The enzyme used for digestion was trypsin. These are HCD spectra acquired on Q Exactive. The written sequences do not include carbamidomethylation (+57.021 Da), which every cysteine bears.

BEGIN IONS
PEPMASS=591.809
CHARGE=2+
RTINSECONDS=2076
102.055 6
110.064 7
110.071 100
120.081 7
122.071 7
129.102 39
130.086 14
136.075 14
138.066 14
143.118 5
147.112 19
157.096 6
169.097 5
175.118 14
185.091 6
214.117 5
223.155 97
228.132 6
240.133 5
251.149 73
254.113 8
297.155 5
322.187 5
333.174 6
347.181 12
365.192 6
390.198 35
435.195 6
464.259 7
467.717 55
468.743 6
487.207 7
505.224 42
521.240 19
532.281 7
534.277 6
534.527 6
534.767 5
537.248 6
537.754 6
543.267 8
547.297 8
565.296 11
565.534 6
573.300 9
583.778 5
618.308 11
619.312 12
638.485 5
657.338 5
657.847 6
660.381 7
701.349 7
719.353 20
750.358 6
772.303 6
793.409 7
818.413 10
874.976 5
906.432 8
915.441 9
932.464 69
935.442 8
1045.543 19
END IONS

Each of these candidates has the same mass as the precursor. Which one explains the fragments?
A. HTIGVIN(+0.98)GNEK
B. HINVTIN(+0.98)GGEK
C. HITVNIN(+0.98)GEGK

B, that is, HINVTIN(+0.98)GGEK. b and y ions with a match: 4 for A, 13 for B and 9 for C.

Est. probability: 99%
Annotated peaks: 110.071 immonium H | 223.155 a2 | 251.149 b2 | 932.464 y9 | 505.224 y5 | 129.102 y1-18 | 390.198 y4 | 719.353 y7 | 1045.543 y10 | 147.112 y1 | 130.086 y1-17 | 347.181 b3-18 | 618.308 y6 | 818.413 y8 | 915.441 y9-17 | 547.297 b5-18 | 701.349 y7-18 | 487.207 y5-18 | 793.409 b7 | 464.259 b4 | 660.381 b6-18 | 333.174 y3 | 228.132 internal-IN | 365.192 b3 | 102.055 immonium E | 214.117 internal-NV